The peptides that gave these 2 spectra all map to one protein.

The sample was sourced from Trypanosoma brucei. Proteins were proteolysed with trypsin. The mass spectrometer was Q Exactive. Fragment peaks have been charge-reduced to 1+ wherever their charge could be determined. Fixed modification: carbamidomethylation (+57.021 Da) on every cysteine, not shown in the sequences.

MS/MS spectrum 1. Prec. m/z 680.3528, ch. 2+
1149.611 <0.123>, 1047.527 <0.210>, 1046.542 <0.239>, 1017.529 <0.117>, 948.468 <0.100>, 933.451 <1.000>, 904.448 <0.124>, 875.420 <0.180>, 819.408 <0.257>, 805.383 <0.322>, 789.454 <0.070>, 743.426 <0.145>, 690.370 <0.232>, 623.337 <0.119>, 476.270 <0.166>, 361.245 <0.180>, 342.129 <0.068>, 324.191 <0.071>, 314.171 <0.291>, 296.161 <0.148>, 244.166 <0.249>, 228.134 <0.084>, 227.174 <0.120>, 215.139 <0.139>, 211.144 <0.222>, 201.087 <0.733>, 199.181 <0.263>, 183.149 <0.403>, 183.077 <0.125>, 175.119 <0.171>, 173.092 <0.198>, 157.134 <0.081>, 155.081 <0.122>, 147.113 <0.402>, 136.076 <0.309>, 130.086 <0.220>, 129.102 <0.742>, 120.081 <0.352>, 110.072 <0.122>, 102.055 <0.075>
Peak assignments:
* 102.055 = a1
* 129.102 = y1-H2O
* 130.086 = y1-NH3
* 147.113 = y1
* 173.092 = a2
* 183.077 = b2-H2O
* 199.181 = int. LL-CO
* 201.087 = b2
* 215.139 = int. TI
* 227.174 = int. LL
* 228.134 = int. LN
* 296.161 = b3-H2O
* 314.171 = b3
* 361.245 = y3
* 476.270 = y4
* 690.370 = y6
* 819.408 = y7
* 933.451 = y8
* 1046.542 = y9
Hits:
- EALLNEDVDTIK (99%)

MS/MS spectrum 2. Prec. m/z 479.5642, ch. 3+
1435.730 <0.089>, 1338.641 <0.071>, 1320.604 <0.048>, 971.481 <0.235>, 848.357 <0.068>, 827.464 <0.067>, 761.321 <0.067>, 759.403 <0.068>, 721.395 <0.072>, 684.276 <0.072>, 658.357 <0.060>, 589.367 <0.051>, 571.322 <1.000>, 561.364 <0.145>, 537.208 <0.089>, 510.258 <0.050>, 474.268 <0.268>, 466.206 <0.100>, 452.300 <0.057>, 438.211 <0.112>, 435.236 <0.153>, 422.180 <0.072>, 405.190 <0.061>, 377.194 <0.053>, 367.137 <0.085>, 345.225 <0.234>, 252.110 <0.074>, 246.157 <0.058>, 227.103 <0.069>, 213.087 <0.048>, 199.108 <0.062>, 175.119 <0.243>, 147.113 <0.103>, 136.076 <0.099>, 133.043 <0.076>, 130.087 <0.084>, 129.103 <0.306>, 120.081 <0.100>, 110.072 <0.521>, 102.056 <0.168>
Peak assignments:
* 102.056 = E immonium
* 110.072 = H immonium
* 175.119 = y1
* 199.108 = int. PE-CO
* 213.087 = int. PD
* 227.103 = int. PE
* 246.157 = y2
* 252.110 = int. NH
* 345.225 = y3
* 367.137 = int. DNH
* 438.211 = a4
* 466.206 = b4
* 474.268 = y4
* 571.322 = y5
* 658.357 = y6
* 759.403 = y7
* 761.321 = b7-H2O
* 848.357 = b8-H2O
* 971.481 = y9
Hits:
- VDNHPDTSPEVAR (99%)

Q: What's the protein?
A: Uncharacterized protein (Tb09.211.0690, Q38E88).

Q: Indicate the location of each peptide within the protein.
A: EALLNEDVDTIK (229-240), VDNHPDTSPEVAR (324-336).

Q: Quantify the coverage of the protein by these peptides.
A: 7%, that is 25 of 345 residues.